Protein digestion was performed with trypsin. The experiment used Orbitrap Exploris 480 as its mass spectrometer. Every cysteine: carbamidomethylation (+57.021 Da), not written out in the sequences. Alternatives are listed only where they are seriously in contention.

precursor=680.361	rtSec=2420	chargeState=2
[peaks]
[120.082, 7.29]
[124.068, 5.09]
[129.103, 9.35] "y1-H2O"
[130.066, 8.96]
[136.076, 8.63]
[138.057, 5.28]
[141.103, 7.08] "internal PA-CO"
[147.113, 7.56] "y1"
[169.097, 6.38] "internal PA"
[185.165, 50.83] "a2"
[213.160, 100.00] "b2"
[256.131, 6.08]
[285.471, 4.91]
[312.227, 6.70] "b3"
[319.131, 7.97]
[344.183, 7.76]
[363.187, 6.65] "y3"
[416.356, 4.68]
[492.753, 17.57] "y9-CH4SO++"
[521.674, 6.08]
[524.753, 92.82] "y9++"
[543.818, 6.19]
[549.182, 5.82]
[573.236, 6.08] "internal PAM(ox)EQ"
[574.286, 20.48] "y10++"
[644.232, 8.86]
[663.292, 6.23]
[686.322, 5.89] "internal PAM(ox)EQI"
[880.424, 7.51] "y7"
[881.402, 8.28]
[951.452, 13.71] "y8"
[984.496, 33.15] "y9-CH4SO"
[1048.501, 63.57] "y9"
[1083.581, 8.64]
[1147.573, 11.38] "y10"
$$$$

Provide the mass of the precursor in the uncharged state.
1358.707 Da, obtained as 2 × (m/z − 1.00728).

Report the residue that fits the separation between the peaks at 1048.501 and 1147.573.
It works out to 99.072, which fits valine (V) (residue mass 99.068).

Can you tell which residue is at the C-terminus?
Lysine, K.

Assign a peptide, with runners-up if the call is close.
LVVPAM(ox)EQISEK - almost certain

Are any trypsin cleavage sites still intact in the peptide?
No missed sites.

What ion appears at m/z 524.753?
Assignment for m/z 524.753: y9++, i.e. the last 9 residues (PAMEQISEK), charge 2+.

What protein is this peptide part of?
DNA, SC012 (AO090012000254, Q2UDA3, Aspergillus oryzae), residues 111 to 122.

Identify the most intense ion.
The peak at m/z 213.160 is assigned to b2, which represents the first 2 residues (LV), charge 1+.